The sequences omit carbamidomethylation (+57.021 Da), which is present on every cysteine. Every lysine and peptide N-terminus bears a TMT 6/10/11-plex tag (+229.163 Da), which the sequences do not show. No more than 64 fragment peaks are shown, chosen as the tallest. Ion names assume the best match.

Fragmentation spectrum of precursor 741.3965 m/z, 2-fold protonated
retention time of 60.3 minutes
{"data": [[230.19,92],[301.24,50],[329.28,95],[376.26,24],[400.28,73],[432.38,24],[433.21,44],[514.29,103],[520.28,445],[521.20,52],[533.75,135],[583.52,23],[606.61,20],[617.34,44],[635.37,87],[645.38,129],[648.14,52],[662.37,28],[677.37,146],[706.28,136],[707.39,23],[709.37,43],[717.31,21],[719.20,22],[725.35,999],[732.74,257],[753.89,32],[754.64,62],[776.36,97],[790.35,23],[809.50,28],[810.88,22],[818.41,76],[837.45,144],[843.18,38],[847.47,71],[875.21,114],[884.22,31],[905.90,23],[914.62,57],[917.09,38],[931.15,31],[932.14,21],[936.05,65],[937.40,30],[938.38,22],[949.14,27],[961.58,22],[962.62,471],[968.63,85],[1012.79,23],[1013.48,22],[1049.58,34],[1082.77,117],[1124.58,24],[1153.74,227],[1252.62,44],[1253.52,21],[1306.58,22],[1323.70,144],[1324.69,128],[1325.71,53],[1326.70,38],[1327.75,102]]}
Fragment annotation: 376.26 -> y1; 433.21 -> y2; 520.28 -> y3; 635.37 -> y4; 706.28 -> y5; 837.45 -> y6; 968.63 -> y7; 1082.77 -> y8; 1153.74 -> y9; 329.28 -> b1; 400.28 -> b2; 514.29 -> b3; 645.38 -> b4; 776.36 -> b5; 847.47 -> b6; 962.62 -> b7; 1049.58 -> b8; 301.24 -> a1; 732.74 -> prec-H2O²⁺; 521.20 -> y3 M+1; 707.39 -> y5 M+1
Leading candidate: VANMMADSGK
Certainty: 99%
Also possible: none
PTMs: only the fixed ones | Mass error: +0.1 ppm | Share of listed intensity explained: 48% | Organism: Homo sapiens | Observed mass: 1480.778 Da | Residues whose order the peaks leave open: none

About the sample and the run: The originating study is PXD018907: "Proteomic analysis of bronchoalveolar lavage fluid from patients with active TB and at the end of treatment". The sample was prepared from Homo sapiens. The sample: material: bronchoalveolar lavage fluid supernatant; mixed groups: active TB pretreatment and end of treatment in one TMT set; extract: albumin and IgG depleted, C18 StageTip fractionated peptides; fraction: fraction 6. Digest: trypsin. MS instrument: Orbitrap Fusion Lumos | fragmentation: CID. Fragment m/z values are accurate only to about 0.5.